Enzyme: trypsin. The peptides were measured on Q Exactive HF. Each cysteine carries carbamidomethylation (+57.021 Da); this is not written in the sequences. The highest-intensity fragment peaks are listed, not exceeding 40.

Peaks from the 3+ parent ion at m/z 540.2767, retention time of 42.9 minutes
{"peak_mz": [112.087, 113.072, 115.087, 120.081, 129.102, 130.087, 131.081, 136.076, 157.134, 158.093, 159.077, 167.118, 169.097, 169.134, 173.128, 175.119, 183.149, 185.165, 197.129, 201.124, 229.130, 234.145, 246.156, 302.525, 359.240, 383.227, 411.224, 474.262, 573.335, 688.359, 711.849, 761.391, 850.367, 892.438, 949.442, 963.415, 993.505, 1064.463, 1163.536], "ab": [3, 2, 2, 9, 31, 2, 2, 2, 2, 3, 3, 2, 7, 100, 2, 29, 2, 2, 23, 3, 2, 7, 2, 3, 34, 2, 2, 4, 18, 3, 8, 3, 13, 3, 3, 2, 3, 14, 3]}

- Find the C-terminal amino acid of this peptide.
  R, arginine.

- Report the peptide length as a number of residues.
  15 residues.

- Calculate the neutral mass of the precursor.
  The expression (m/z − 1.00728) × 3 evaluates to 1617.808 Da.

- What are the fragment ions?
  {"175.119": "y1", "246.156": "y2", "359.240": "y3", "474.262": "y4", "573.335": "y5", "688.359": "y6", "892.438": "y8", "993.505": "y9", "711.849": "y13++", "761.391": "y14++", "197.129": "b2", "158.093": "y1-NH3", "229.130": "y2-NH3", "169.134": "a2", "131.081": "int TG-CO", "159.077": "int TG", "173.128": "int VT-CO", "201.124": "int VT", "112.087": "Imm-R-NH3", "120.081": "Imm-F"}

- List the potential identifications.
  PVTGDRTGFDVDIAR (confidence 99%)

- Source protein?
  Glutamate ABC transporter substrate-binding protein (NMQ05_06635, A0ACD4BA15, Microbacterium maritypicum), residues 87 to 101; it is shared, with other genes numbering 1.

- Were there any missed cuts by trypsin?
  Total missed: 1 (after R6).